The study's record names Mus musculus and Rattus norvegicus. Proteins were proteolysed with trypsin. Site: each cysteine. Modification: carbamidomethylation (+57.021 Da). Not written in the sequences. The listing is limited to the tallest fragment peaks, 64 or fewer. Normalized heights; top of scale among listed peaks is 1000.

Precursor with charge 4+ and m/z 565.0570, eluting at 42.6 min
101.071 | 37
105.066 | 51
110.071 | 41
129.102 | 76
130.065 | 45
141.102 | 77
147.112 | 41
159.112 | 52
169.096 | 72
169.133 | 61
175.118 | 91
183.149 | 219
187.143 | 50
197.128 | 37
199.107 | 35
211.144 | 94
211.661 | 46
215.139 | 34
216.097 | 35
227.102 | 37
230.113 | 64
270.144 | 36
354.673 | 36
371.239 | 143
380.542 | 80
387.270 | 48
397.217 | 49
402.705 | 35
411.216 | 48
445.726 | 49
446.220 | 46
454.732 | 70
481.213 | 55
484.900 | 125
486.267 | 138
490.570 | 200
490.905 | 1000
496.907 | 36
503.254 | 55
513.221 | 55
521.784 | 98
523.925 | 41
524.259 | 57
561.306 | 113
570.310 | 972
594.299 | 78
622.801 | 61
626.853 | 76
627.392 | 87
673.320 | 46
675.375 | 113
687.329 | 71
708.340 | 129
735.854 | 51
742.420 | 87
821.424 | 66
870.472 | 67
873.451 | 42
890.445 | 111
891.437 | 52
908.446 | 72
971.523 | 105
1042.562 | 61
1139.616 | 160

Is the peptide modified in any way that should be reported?
No, there is none to report.

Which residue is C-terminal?
R = arginine.

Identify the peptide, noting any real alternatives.
SQQHINLSPLPATQDQKPVR, probability 99%

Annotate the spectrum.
[(570.310, "y10(2+)"), (183.149, "internal-PL-CO"), (1139.616, "y10"), (371.239, "y3"), (486.267, "y8(2+)"), (708.340, "b6"), (675.375, "y12(2+)"), (561.306, "y10-H2O(2+)"), (890.445, "b8-H2O"), (971.523, "y8"), (521.784, "y9(2+)"), (211.144, "internal-PL"), (175.118, "y1"), (742.420, "y6"), (627.392, "y5"), (380.542, "y10(3+)"), (594.299, "b5"), (141.102, "internal-PA-CO"), (626.853, "y11(2+)"), (169.096, "internal-PA"), (454.732, "b8(2+)"), (870.472, "y7"), (821.424, "b7"), (230.113, "internal-TQ"), (1042.562, "y9"), (169.133, "internal-PV-CO"), (513.221, "internal-PATQD"), (503.254, "b9(2+)"), (481.213, "b4"), (891.437, "b8-NH3"), (445.726, "b8-H2O(2+)"), (411.216, "b7(2+)"), (446.220, "b8-NH3(2+)"), (110.071, "Imm-H"), (101.071, "Imm-Q"), (197.128, "internal-PV"), (270.144, "internal-PAT"), (354.673, "b6(2+)"), (216.097, "b2"), (402.705, "b7-NH3(2+)")]